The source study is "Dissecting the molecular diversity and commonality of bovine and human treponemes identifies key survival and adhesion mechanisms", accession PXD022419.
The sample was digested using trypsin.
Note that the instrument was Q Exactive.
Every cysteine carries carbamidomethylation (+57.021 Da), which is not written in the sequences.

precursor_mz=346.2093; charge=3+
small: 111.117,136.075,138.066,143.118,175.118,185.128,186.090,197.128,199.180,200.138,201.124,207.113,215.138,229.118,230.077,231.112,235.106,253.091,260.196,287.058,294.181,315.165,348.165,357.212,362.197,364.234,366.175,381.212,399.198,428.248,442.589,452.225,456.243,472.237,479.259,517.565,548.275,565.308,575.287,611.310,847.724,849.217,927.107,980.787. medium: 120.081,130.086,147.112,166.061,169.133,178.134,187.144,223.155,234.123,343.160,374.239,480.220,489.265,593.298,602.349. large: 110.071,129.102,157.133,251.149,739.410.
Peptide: AIIHLDNLK
Confidence: confident
Formula: C47H81N13O13; Theoretical neutral mass: 1035.6077 Da; Precursor mass error: -1.5 ppm; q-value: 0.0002; Protein: Alanine racemase (HMPREF9195_02242, A0AA87NPR5); Position in protein: 9-17; Order not shown by the fragments: A1-I2
What each peak is: {"y1": 147.11, "y2": 260.20, "y3": 374.24, "y4": 489.27, "y5": 602.35, "y6": 739.41, "b2": 185.13, "y1-H2O": 129.10, "y1-NH3": 130.09, "y3-NH3": 357.21, "y4-NH3": 472.24, "a2": 157.13, "internal LD-CO": 201.12, "internal IH-CO": 223.16, "internal LD": 229.12, "internal DN": 230.08, "internal IH": 251.15, "internal LDN": 343.16, "internal IIH": 364.23, "internal HLD": 366.18, "internal LDNL": 456.24, "internal IHLD": 479.26, "internal HLDN": 480.22, "imm(H)": 110.07}